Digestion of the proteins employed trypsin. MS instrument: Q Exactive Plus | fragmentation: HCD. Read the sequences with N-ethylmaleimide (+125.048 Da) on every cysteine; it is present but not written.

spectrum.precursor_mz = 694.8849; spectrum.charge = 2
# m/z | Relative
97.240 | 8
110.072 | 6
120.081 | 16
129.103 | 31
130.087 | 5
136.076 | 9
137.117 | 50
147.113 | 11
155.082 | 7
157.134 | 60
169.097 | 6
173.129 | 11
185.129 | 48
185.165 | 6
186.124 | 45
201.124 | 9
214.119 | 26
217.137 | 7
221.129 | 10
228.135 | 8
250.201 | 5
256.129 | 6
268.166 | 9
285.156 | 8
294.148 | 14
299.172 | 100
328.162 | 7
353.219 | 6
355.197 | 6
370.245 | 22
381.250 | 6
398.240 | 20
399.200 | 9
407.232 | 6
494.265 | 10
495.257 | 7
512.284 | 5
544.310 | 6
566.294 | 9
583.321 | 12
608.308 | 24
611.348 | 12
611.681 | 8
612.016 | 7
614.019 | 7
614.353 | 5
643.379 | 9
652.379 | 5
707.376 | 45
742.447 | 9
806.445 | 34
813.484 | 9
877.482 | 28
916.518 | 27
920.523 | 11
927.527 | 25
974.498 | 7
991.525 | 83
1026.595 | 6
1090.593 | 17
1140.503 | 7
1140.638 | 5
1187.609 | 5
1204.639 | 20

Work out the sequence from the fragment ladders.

The 2+ precursor ion, m/z 694.8849, has neutral mass 1387.755 Da.

y ions read from the C-terminal end; the starting point is water plus a proton (19.018):
y1 147.113: +128.095 = K
y2 294.148: +147.035 = M(+15.99)
y3 407.232: +113.084 = L/I
y4 494.265: +87.033 = S
y5 608.308: +114.043 = N
y6 707.376: +99.068 = V
y7 806.445: +99.069 = V
y8 877.482: +71.037 = A
y9 991.525: +114.043 = N
y10 1090.593: +99.068 = V
y11 1204.639: +114.046 = N
Going from the last y ion to the whole peptide (MH+): 184.12 = a mass that would fit A + L/I

The b-ion series, read from the N-terminus, with a start of 1.007 (one proton):
b2 185.129: +184.122 = a mass that would fit A + L/I
b3 299.172: +114.043 = N
b4 398.240: +99.068 = V
b5 512.284: +114.044 = N
b6 583.321: +71.037 = A

Result: [184.122]NVNAVVNSLM(ox)K, incomplete where a mass is shown. L stands for leucine or isoleucine, which have the same mass.

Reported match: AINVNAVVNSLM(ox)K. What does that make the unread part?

- AI: calculated 184.121, observed 184.122
Calculated mass 1387.749 Da; observed 1387.755 Da.

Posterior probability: 99%
Annotation: y(1) = 147.113, y(2) = 294.148, y(3) = 407.232, y(4) = 494.265, y(5) = 608.308, y(6) = 707.376, y(7) = 806.445, y(8) = 877.482, y(9) = 991.525, y(10) = 1090.593, y(11) = 1204.639, b(2) = 185.129, b(3) = 299.172, b(4) = 398.240, b(5) = 512.284, b(6) = 583.321, y(1)-H2O = 129.103, y(1)-NH3 = 130.087, y(5)-CH4SO = 544.310, y(6)-CH4SO = 643.379, y(7)-CH4SO = 742.447, y(8)-CH4SO = 813.484, y(9)-CH4SO = 927.527, y(9)-NH3 = 974.498, y(10)-CH4SO = 1026.595, y(11)-CH4SO = 1140.638, y(11)-NH3 = 1187.609, b(5)-NH3 = 495.257, b(6)-NH3 = 566.294, a(2) = 157.134, a(4) = 370.245, int(SL-CO) = 173.129, int(NV-CO) = 186.124, int(SL) = 201.124, int(NV) = 214.119, int(IN) = 228.135, int(VNA) = 285.156, int(NVN) = 328.162, int(NVNA) = 399.200